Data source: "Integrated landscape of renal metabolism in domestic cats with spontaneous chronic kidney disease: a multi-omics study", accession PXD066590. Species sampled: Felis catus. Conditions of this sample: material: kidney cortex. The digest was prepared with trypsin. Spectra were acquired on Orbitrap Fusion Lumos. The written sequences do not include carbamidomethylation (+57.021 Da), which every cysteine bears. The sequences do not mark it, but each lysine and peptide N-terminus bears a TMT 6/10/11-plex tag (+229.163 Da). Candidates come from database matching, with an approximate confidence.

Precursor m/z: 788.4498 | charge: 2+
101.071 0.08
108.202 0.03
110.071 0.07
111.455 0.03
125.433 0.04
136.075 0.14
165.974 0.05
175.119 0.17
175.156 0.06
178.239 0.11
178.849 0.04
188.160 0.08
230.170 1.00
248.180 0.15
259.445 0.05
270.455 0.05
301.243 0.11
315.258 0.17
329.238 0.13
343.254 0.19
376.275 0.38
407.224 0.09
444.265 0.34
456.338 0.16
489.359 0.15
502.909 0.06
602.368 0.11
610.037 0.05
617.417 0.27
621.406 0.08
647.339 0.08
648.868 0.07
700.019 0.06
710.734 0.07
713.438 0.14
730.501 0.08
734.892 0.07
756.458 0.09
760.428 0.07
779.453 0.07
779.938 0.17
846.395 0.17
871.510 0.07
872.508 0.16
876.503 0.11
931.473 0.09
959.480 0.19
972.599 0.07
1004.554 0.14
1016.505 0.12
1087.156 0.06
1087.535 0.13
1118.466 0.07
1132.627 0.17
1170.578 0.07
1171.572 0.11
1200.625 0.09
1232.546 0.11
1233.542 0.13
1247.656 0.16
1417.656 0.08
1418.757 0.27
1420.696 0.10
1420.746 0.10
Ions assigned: 376.275 is y1, 489.359 is y2, 617.417 is y4, 730.501 is y5, 972.599 is y8, 1132.627 is y9, 1247.656 is y10, 329.238 is b1, 444.265 is b2, 846.395 is b6, 959.480 is b7, 1016.505 is b8, 1087.535 is b9, 1200.625 is b10, 301.243 is a1, 779.938 is prec-NH3^2, 230.170 is whole tag
Top candidate: VDCANGIGALK (confidence 0.99)
Molecular formula: C62[13C]8H120N16[15N]2O20S
Mass error: -0.4 ppm
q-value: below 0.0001
Residues the ladder does not order: A4-G6